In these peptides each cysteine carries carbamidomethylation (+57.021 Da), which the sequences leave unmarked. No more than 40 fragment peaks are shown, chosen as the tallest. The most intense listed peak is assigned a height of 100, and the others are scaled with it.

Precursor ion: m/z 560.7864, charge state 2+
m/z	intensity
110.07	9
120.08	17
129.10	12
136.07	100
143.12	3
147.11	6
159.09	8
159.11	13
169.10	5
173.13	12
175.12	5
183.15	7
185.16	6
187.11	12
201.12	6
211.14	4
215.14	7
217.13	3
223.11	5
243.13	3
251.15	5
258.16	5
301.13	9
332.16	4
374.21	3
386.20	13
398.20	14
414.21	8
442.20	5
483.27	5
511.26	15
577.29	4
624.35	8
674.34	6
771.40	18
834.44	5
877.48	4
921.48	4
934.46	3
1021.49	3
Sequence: VSYPIYHIE 99%
Modified residues: none; Intensity explained: 69%; Bonds covered: 5 of 8; Termini: one end was not made by the enzyme; Residues the ladder does not order: I5-Y6, H7-E9
Assigned peaks: 110.07 immonium H, 136.07 immonium Y, 159.11 a(2), 169.10 b(2)-H2O, 183.15 PI-CO internal, 187.11 b(2), 211.14 PI internal, 243.13 y(2)-H2O, 251.15 HI internal, 301.13 YH internal, 332.16 b(3)-H2O, 374.21 YPI internal, 386.20 y(6)²⁺, 398.20 y(3), 414.21 IYH internal, 511.26 PIYH internal, 624.35 PIYHI internal, 674.34 y(5), 771.40 y(6), 934.46 y(7), 1021.49 y(8)

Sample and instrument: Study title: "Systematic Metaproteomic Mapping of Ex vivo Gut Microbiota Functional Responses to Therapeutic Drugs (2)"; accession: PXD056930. Recorded for this sample: organism: human gut metagenome; material: feces (ex vivo cultured gut microbiota). Digestion protease: trypsin. MS/MS on Orbitrap Exploris 480, fragmentation by HCD.